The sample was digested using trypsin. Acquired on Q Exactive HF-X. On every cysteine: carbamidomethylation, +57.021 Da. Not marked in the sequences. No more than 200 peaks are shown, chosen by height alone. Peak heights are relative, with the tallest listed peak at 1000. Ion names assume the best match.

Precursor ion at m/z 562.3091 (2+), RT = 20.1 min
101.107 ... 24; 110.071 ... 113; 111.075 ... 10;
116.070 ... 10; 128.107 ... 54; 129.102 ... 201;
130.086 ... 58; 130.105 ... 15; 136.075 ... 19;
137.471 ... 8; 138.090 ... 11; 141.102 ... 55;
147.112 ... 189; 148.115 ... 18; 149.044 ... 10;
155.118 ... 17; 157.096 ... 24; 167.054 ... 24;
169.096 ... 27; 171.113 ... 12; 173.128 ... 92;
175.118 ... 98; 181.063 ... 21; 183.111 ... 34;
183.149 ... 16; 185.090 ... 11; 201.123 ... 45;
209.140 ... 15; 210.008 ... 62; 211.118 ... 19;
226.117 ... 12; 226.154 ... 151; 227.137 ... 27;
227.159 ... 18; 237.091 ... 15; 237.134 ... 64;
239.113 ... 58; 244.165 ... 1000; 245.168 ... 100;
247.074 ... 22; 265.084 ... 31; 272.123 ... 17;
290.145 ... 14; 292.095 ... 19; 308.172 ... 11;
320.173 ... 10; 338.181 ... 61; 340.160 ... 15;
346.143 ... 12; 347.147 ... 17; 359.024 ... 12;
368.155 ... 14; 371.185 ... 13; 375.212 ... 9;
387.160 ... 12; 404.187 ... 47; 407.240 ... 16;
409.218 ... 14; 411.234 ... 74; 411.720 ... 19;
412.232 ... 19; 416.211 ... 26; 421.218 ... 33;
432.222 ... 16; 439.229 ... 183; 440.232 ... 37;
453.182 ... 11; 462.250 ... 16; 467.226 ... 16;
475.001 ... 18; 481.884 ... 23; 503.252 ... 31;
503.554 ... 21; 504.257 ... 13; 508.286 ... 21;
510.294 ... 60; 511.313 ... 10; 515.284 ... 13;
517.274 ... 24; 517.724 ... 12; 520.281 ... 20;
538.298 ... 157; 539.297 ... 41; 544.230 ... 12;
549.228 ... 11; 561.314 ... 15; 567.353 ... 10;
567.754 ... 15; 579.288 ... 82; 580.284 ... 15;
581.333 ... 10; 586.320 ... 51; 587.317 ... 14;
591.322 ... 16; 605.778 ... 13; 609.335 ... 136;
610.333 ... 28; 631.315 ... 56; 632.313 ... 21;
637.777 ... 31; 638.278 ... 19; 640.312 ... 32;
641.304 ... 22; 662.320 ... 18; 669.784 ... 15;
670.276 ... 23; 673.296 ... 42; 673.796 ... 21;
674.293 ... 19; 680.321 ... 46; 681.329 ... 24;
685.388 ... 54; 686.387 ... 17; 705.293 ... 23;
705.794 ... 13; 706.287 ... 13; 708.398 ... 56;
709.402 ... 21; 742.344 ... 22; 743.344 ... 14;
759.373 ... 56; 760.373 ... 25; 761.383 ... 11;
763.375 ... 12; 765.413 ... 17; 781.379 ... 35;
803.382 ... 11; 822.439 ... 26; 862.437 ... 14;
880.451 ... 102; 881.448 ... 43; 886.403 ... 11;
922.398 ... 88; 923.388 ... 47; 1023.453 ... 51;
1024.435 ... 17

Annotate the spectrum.
147.112: y1 +K | 244.165: y2 +P | 416.211: y4 +GD | 515.284: y5 +V | 586.320: y6 +A | 685.388: y7 +V | 822.439: y8 +H | 411.720: y8^2 | 462.250: y9^2 +T | 201.123: b2 +VT | 439.229: b4 +TH | 538.298: b5 +V | 609.335: b6 +A | 708.398: b7 +V | 765.413: b8 +G | 880.451: b9 +D | 129.102: y1-H2O | 130.086: y1-NH3 | 226.154: y2-H2O | 227.137: y2-NH3 | 183.111: b2-H2O | 421.218: b4-H2O | 520.281: b5-H2O | 591.322: b6-H2O | 862.437: b9-H2O | 173.128: a2 | 411.234: a4 | 157.096: internal VG | 171.113: internal VA | 209.140: internal HV-CO | 211.118: internal TH-CO | 237.134: internal HV | 239.113: internal TH | 272.123: internal VGD | 308.172: internal HVA | 320.173: internal THV-H2O | 338.181: internal THV | 340.160: internal TTH | 407.240: internal HVAV | 409.218: internal THVA | 101.107: imm(K) | 110.071: imm(H) | 111.075: imm(H) 13C | 130.105: y1-H2O 13C | 148.115: y1 13C | 227.159: y2-H2O 13C | 245.168: y2 13C | 440.232: b4 13C | 539.297: b5 13C | 686.387: y7 13C | 709.402: b7 13C | 881.448: b9 13C

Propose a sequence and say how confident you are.
VTTHVAVGDPK, 99%

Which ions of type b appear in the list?
b2, b4, b5, b6, b7, b8 and b9.